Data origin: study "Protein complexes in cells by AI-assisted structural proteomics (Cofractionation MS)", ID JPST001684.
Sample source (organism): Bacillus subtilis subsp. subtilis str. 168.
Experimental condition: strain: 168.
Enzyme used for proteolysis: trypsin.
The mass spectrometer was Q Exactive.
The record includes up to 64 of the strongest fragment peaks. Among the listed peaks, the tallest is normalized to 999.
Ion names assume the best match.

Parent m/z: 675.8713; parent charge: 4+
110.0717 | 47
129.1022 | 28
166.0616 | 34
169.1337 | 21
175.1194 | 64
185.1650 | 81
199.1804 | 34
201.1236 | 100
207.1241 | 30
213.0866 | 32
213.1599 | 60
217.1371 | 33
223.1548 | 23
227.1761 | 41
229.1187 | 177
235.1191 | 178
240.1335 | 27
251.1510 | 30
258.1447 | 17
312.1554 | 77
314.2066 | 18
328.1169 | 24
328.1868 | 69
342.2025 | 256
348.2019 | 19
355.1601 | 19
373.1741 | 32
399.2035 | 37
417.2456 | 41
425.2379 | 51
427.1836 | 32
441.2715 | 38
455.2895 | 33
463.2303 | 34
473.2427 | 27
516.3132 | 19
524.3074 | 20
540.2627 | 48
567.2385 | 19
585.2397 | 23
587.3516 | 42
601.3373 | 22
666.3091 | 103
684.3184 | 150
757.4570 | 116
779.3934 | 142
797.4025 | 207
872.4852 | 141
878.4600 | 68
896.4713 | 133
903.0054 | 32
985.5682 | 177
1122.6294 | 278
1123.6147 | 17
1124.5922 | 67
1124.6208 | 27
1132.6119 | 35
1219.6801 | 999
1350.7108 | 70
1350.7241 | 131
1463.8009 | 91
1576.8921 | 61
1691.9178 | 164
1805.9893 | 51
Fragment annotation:
* 175.12 = y1
* 417.25 = y3
* 516.31 = y4
* 587.35 = y5
* 757.46 = y7
* 872.49 = y8
* 985.57 = y9
* 1122.63 = y10
* 1219.68 = y11
* 1350.72 = y12
* 1463.80 = y13
* 1576.89 = y14
* 1691.92 = y15
* 903.01 = y16²⁺
* 258.14 = b2
* 373.17 = b3
* 684.32 = b6
* 797.40 = b7
* 399.20 = b7²⁺
* 896.47 = b8
* 1124.59 = b10
* 601.34 = y11-H2O²⁺
* 240.13 = b2-H2O
* 355.16 = b3-H2O
* 567.24 = b5-H2O
* 666.31 = b6-H2O
* 779.39 = b7-H2O
* 878.46 = b8-H2O
* 185.17 = internal-VL-CO
* 199.18 = internal-II-CO
* 201.12 = internal-LD-CO
* 207.12 = internal-PH-CO
* 213.09 = internal-DP
* 213.16 = internal-VL
* 223.15 = internal-HL-CO
* 227.18 = internal-II
* 229.12 = internal-LD
* 235.12 = internal-PH
* 251.15 = internal-HL
* 312.16 = internal-PDV
* 328.12 = internal-DPD
* 328.19 = internal-DVL
* 342.20 = internal-LDI
* 348.20 = internal-PHL
* 425.24 = internal-PDVL
* 427.18 = internal-DPDV
* 441.27 = internal-LVLD
* 455.29 = internal-LDII
* 463.23 = internal-PHLD
* 473.24 = internal-DIIM
* 524.31 = internal-PDVLV
* 110.07 = Imm-H
Candidate: EKDPDVLVLDIIMPHLDGLAVLER (99%)
Elemental formula: C121H202N30O37S
Precursor error: -0.3 ppm
Backbone bonds with an ion: 18 of 23
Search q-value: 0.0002
Source protein: Stage 0 sporulation protein A (spo0A, P06534)
Neutral mass: 2699.456 Da
Order not fixed by the main ion series: E1-K2, P4-V6, G18-L19, L22-E23